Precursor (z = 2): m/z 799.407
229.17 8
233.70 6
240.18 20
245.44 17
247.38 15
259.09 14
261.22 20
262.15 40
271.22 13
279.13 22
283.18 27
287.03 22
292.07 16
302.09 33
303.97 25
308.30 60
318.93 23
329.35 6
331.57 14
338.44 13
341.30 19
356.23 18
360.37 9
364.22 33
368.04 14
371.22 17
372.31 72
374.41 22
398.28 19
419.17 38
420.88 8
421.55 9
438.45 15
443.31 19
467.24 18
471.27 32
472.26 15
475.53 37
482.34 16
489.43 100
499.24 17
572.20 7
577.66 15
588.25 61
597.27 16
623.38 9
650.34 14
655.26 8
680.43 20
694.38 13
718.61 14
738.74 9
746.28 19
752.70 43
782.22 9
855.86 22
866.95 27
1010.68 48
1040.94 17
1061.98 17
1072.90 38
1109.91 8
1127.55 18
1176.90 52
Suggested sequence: (pyro)-QM(ox)LVSGQGPLVENAR
Confidence: 99%
Formula: C67H112N20O23S
Monoisotopic mass: 1596.7930 Da
Measured neutral mass: 1596.799 Da
Stretches of unproven order: Q1-M2, G6-L10, N13-R15
Fragment annotation:
360.37: y3
489.43: y4
588.25: y5
1040.94: y10
1127.55: y11
259.09: b2
372.31: b3
471.27: b4
1010.68: b10
229.17: y2-NH3
597.27: b6-H2O
443.31: a4

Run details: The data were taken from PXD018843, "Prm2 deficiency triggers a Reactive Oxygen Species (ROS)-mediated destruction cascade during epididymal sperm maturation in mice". Sample: Mus musculus. Digestion protease: trypsin. Acquired on LTQ Orbitrap Elite with CID. The fragment scans are low resolution (about ±0.5 m/z).